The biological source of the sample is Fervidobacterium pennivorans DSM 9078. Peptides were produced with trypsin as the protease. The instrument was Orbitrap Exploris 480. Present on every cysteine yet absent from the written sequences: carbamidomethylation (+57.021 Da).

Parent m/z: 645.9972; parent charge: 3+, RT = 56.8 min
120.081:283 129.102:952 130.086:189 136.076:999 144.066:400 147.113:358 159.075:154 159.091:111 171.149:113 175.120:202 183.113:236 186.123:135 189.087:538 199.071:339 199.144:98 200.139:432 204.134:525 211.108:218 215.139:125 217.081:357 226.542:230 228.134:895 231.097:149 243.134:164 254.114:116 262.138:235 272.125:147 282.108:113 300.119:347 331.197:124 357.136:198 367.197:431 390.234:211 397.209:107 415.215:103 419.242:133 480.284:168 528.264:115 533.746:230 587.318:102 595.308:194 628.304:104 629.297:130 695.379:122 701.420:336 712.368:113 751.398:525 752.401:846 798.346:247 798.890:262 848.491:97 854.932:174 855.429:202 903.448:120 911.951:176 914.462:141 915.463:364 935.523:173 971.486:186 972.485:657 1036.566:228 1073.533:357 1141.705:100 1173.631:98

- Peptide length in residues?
  17 residues in total.

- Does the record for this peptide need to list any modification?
  The answer is no.

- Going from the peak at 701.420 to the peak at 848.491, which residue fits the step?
  The spacing of 147.071 matches phenylalanine (F), whose residue mass is 147.068.

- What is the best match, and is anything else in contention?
  INIGDYSHTSFPTIKDK
Est. probability: 99%

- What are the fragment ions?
  136.08,immonium Y
129.10,y1-H2O+
228.13,b2+
200.14,a2+
147.11,y1+
701.42,y6+
120.08,immonium F
262.14,y2+
1036.57,y9+
211.11,b2-NH3+
390.23,y3+
855.43,y15++ isotope
130.09,y1-NH3+
911.95,y16++
854.93,y15++
935.52,y8+
903.45,y16-NH3++
712.37,y12++
587.32,y10++
1173.63,y10+
848.49,y7+

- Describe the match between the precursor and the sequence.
  Calc. m/z 645.9985, error -2.1 ppm.

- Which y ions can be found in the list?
  y1, y2, y3, y6, y7, y8, y9, y10, y12, y15 and y16.

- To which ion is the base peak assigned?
  m/z 136.076 represents immonium Y, namely the immonium ion of tyrosine.